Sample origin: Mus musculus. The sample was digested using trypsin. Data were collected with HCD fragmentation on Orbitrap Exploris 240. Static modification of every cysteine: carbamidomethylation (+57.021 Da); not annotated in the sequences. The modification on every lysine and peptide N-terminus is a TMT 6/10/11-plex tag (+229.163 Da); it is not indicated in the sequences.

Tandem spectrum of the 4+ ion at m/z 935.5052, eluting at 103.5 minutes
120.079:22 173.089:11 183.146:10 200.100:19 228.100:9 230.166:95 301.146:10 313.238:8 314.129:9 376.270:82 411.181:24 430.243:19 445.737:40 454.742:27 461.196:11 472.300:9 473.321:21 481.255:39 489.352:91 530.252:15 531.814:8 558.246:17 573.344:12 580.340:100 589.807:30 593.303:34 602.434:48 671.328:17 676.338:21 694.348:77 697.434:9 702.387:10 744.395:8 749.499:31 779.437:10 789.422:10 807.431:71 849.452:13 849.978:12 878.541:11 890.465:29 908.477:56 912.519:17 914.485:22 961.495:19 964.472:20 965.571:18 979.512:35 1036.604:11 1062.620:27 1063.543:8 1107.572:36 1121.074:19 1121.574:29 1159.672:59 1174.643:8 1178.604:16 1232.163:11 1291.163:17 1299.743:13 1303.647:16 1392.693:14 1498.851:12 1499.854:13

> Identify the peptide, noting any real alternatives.
AEYTLTAQAVDFETNKPLEPPSEFIIK
ID confidence: confident
Runners-up: n/a

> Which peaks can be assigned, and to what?
580.340 y8²⁺; 230.166 tag ion; 489.352 y2; 376.270 y1; 694.348 b4; 807.431 b5; 1159.672 y8; 908.477 b6; 602.434 y3; 1107.572 b8; 979.512 b7; 593.303 b3; 749.499 y4; 890.465 b6-H2O; 1121.574 b16²⁺ 13C; 1062.620 y7; 411.181 internal-EPPS; 120.079 imm F; 676.338 b4-H2O; 200.100 internal-AQ; 430.243 b2; 1121.074 b16²⁺; 961.495 b7-H2O; 965.571 y6; 558.246 internal-PPSEF; 671.328 internal-PPSEFI; 1178.604 b9; 1392.693 b11; 1499.854 y11 13C; 1498.851 y11; 573.344 internal-TNK; 878.541 y5; 461.196 internal-PSEF; 173.089 internal-TA; 301.146 internal-TAQ; 779.437 a5; 702.387 internal-ETNK; 789.422 b5-H2O; 314.129 internal-PSE; 697.434 internal-KPLE; 472.300 internal-NK; 531.814 y7²⁺

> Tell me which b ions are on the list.
b2, b3, b4, b5, b6, b7, b8, b9, b11 and b16.